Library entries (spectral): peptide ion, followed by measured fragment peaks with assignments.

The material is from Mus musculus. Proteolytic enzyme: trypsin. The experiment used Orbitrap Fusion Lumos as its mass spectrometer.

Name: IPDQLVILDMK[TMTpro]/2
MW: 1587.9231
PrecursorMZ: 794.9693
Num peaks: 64
110.071 163
120.080 164
136.075 219
159.091 56
173.149 49
175.118 99
183.149 89 a(2)+
185.092 61
185.164 65
197.128 113
211.143 81 b(2)+
213.086 323
213.159 61
225.123 59
227.066 52
230.113 130
230.170 286
232.176 49
242.149 93
244.092 165
245.076 287
305.214 254 tag ion
313.150 85
323.224 168
326.170 107 b(3)+
341.145 999 PDQ internal
341.217 47 QLV internal
342.204 78 ILD internal
343.197 147
354.164 52
356.108 51
357.176 89 DQL internal
388.287 113
409.207 75
418.298 92
420.240 88
426.234 298 a(4)+
437.202 94 b(4)-NH3+
451.319 736 y(1)+
454.228 842 b(4)+
456.244 45 DQLV internal
469.191 181
508.274 82
522.290 61
525.301 189
536.270 58
539.317 221 a(5)+
548.372 63
553.296 241 PDQLV internal
562.351 77
564.401 73
567.312 114 b(5)+
579.376 94
582.359 436 y(2)+
598.233 65
621.359 90
638.385 66 a(6)+
666.379 128 b(6)+
697.385 418 y(3)+
779.492 81
810.468 436 y(4)+
878.557 50
923.551 449 y(5)+
1022.619 204 y(6)+
Posterior probability: 0.99

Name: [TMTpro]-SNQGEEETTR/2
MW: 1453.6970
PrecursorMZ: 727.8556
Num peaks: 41
138.054 17
158.092 15 y(1)-NH3+
164.920 10
175.118 71 y(1)+
181.588 11
230.169 33
259.092 11
259.140 13 y(2)-NH3+
276.165 24 y(2)+
305.214 13 tag ion
317.677 11
344.222 11
360.187 12 y(3)-NH3+
364.251 12 a(1)+
377.213 53 y(3)+
392.245 21 b(1)+
506.256 49 y(4)+
506.287 22 b(2)+
606.352 11 a(3)+
634.346 28 b(3)+
635.298 65 y(5)+
691.367 20 b(4)+
705.840 17
718.850 17 precursor-H2O++
719.341 16 precursor-NH3++
820.411 31 b(5)+
821.361 22 y(7)+
949.451 26 b(6)+
1046.438 14 y(9)-NH3+
1063.463 23 y(9)+
1078.495 34 b(7)+
1088.573 10
1150.492 13
1207.516 16
1225.539 42
1254.553 37
1263.545 17
1280.556 217
1298.579 999
1309.557 10
1325.569 29
Posterior probability: 0.99

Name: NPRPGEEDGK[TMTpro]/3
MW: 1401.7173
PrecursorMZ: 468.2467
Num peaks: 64
110.071 100
112.087 50 immonium R-NH3
125.071 113
145.097 548
153.066 144
155.081 94
158.092 70
173.092 145
175.119 189
194.647 158
195.616 57
196.108 60
224.103 187
226.163 188 y(1)++
227.066 90
230.170 261
232.140 290
254.161 216
254.674 57 y(2)++
256.129 59
274.134 85
284.124 112 PGE internal
292.129 71
295.140 107
305.214 517 tag ion
309.137 63
331.208 95
334.151 112
346.183 98
351.177 76 b(3)-NH3+
364.716 78
368.204 110 b(3)+
376.251 73
388.288 332
408.235 54 PRPG internal
413.166 69 PGEE internal
451.319 999 y(1)+
508.341 608 y(2)+
509.282 58
522.278 55 b(5)+
522.357 361
528.193 89 PGEED internal
537.278 152 PRPGE internal
575.256 84
592.284 139
593.393 153
605.357 80 y(3)-H2O+
606.299 114
623.325 171 a(6)+
623.367 259 y(3)+
634.294 191 b(6)-NH3+
644.844 51 y(9)++
651.320 223 b(6)+
666.320 62 PRPGEE internal
734.400 57 y(4)-H2O+
735.341 65
745.452 366
752.367 82
763.379 53
776.390 122
778.398 221
780.404 291
781.347 69
1133.559 114
Posterior probability: 0.99